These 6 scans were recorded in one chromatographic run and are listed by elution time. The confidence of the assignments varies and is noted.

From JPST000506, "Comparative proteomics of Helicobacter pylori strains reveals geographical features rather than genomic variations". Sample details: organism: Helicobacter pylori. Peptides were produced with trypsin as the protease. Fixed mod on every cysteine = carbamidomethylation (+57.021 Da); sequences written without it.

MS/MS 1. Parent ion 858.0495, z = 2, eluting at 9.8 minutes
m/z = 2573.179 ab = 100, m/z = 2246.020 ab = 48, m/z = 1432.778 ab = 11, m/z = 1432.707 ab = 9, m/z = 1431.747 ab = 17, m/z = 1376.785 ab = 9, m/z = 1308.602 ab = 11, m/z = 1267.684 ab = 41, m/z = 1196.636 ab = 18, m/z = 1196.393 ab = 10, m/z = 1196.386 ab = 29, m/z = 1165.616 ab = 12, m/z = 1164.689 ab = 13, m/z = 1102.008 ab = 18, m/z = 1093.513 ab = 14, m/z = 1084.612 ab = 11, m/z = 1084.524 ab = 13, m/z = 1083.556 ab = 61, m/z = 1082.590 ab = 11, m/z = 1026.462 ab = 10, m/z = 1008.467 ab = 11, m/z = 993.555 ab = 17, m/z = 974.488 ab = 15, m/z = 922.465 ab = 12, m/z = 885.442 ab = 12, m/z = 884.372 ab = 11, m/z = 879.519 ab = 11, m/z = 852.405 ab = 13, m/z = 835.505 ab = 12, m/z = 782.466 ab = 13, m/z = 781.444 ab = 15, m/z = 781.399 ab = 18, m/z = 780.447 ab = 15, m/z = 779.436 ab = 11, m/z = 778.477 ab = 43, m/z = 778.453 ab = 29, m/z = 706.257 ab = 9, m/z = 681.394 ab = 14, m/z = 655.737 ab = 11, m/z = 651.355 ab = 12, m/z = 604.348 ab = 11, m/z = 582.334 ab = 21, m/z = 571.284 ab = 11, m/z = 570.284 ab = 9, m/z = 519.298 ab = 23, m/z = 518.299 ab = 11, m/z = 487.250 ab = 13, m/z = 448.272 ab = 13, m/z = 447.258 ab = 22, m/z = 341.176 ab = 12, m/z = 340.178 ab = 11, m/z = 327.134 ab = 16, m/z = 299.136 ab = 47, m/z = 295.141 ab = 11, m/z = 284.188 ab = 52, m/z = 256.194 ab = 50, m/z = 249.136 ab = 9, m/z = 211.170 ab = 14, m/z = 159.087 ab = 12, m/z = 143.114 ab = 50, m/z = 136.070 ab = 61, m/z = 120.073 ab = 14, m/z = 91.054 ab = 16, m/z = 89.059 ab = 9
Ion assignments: no ion series assigned
Candidates: unassigned

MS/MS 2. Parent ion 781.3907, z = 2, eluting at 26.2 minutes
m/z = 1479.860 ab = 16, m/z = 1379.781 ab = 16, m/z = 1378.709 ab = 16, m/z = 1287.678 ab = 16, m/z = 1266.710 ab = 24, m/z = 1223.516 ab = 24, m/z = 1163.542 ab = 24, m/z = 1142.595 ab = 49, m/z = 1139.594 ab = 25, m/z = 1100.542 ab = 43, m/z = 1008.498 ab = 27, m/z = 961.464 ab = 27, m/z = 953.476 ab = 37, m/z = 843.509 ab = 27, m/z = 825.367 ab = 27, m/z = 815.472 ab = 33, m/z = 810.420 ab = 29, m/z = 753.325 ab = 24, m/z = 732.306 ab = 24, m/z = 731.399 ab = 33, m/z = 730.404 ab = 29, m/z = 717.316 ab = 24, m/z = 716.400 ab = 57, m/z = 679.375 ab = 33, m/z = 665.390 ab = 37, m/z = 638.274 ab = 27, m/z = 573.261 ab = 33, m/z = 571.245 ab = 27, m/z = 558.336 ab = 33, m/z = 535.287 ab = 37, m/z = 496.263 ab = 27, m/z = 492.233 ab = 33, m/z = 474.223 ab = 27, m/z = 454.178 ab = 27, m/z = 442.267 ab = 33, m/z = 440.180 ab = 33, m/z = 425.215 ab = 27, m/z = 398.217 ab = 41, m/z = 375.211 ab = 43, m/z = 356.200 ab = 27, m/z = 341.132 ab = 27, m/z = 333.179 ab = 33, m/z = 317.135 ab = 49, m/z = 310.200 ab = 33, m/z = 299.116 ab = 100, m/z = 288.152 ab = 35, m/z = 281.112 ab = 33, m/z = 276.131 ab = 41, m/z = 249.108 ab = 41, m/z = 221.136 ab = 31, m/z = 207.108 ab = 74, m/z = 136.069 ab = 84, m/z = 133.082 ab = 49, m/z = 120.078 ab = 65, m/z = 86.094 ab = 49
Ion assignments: no ion series assigned
Candidates: no reliable match

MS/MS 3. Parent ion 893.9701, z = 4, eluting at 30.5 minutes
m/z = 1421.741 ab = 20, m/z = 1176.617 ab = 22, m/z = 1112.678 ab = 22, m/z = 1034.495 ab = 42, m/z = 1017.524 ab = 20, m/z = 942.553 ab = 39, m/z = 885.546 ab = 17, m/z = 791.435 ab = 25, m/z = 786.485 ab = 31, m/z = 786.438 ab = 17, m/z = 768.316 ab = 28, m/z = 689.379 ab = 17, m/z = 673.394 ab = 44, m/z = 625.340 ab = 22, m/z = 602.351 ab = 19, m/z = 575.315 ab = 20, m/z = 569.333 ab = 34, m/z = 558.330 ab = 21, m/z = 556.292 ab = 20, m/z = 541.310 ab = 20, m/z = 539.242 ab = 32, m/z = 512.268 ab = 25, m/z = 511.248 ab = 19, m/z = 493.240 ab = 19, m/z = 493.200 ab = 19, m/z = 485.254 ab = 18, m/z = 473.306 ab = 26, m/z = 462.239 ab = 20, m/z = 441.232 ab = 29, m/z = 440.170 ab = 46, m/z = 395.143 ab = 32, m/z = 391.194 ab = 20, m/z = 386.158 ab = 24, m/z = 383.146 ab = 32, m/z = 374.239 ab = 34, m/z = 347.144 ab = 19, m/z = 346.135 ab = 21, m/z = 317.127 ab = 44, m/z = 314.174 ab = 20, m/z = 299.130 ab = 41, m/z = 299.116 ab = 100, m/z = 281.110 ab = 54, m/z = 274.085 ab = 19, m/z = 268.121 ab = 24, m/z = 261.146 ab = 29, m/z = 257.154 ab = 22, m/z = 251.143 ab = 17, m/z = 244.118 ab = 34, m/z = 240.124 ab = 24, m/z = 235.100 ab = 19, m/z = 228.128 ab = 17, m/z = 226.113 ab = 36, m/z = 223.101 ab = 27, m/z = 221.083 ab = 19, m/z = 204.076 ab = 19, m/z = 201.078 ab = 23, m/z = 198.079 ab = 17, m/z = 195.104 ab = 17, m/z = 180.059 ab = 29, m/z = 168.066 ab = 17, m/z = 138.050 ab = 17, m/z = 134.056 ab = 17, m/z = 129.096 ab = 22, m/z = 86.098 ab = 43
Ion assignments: no ion series assigned
Candidates: none found

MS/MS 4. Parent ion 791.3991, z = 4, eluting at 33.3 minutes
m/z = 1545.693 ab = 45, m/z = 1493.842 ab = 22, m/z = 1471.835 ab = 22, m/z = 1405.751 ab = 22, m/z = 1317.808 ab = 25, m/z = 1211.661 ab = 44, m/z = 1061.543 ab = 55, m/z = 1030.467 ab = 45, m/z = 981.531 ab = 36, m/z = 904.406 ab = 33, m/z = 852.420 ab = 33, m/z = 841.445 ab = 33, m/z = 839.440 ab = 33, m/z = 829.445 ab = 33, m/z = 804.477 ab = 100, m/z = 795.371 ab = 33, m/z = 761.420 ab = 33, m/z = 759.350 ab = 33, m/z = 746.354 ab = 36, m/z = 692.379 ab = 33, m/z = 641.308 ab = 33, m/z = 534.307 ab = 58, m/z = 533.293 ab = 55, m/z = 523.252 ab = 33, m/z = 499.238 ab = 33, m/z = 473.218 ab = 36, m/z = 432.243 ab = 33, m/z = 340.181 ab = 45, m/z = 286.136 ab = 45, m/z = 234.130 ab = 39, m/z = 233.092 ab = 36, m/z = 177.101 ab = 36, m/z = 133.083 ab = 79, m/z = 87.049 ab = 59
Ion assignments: no ion series assigned
Candidates: unassigned

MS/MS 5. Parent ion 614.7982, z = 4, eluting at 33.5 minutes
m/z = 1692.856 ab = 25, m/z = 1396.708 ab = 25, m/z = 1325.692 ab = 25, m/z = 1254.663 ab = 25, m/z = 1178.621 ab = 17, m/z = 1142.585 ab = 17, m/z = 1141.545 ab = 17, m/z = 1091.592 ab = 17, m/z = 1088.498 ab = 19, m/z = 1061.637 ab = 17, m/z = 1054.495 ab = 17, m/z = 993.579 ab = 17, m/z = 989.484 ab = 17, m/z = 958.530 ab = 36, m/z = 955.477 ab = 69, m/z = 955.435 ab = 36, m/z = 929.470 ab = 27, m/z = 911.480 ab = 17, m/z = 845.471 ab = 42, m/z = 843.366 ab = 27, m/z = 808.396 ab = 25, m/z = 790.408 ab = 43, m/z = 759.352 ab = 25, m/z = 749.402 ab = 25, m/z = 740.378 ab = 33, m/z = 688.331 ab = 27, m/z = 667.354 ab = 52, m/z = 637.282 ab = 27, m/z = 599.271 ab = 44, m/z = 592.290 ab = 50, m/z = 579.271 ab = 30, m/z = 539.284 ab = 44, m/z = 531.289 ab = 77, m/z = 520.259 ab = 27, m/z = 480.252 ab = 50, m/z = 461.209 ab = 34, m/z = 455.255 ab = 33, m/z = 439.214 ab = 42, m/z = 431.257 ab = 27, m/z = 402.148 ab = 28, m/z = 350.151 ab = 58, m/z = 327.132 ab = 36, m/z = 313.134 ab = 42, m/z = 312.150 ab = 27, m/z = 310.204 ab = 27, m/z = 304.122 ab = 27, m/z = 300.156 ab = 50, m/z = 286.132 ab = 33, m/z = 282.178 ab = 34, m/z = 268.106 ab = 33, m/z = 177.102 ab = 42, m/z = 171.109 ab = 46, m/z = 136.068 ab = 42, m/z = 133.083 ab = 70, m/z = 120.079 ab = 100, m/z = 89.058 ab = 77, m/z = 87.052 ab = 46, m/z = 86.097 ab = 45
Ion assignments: no ion series assigned
Candidates: not identified

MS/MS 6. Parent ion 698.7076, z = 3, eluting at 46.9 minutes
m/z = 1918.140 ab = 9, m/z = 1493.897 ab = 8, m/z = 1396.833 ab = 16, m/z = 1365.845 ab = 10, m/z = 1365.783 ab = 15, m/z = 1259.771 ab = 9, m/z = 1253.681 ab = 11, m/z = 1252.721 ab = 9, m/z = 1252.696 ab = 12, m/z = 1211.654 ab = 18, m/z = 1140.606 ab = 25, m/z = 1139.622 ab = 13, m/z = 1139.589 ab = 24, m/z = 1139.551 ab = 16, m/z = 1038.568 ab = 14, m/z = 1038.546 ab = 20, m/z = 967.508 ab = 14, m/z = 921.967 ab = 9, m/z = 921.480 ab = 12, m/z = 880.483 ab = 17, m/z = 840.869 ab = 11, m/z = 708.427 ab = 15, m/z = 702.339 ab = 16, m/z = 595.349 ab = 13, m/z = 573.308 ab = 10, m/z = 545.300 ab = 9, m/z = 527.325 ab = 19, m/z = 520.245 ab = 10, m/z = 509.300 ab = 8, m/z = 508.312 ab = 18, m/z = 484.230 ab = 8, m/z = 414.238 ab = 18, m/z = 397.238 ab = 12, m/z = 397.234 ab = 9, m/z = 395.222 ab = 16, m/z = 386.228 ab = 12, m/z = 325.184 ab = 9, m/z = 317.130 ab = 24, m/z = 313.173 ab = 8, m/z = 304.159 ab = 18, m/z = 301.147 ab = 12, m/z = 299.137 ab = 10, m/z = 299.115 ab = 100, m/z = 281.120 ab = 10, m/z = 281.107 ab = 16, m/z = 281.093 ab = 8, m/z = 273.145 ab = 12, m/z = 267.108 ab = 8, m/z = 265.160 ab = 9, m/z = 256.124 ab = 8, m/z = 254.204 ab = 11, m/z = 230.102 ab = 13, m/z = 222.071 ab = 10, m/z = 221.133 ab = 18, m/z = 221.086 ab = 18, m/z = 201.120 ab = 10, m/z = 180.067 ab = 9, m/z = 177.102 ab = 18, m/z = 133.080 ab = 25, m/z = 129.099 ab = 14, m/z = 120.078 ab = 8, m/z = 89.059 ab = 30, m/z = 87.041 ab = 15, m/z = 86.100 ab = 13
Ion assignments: no ion series assigned
Candidates: unassigned